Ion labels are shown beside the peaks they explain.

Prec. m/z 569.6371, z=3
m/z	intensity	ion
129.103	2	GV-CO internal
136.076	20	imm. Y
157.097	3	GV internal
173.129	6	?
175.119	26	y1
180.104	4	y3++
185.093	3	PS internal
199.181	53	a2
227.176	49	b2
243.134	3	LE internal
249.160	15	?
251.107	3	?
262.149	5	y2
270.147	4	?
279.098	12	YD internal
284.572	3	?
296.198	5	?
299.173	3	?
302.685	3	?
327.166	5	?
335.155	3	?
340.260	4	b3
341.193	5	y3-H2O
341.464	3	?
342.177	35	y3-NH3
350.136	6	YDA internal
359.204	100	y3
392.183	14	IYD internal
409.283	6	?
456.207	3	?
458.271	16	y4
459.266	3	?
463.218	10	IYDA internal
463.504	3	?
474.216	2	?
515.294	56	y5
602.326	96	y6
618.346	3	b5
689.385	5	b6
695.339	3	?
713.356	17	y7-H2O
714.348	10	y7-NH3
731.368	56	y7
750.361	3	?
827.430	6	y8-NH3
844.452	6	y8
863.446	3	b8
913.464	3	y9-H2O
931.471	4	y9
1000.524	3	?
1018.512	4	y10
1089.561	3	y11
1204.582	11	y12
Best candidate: LLIYDASSLESGVPSR
Conf.: 99%
Monoisotopic mass: 1705.8887 Da | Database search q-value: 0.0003 | Protein match: Immunoglobulin kappa variable 1D-13 (IGKV1D-13, A0A0B4J2D9) | Location: 68-83 | Protein's organism: Homo sapiens | Precursor neutral mass: 1705.889 Da

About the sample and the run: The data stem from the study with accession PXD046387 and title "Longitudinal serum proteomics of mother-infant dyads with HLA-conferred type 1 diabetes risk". Sample source (organism): Homo sapiens. Experimental condition: material: serum; clinical group: HLA-conferred type 1 diabetes risk. Proteins were proteolysed with trypsin. Measured on Q Exactive HF (HCD).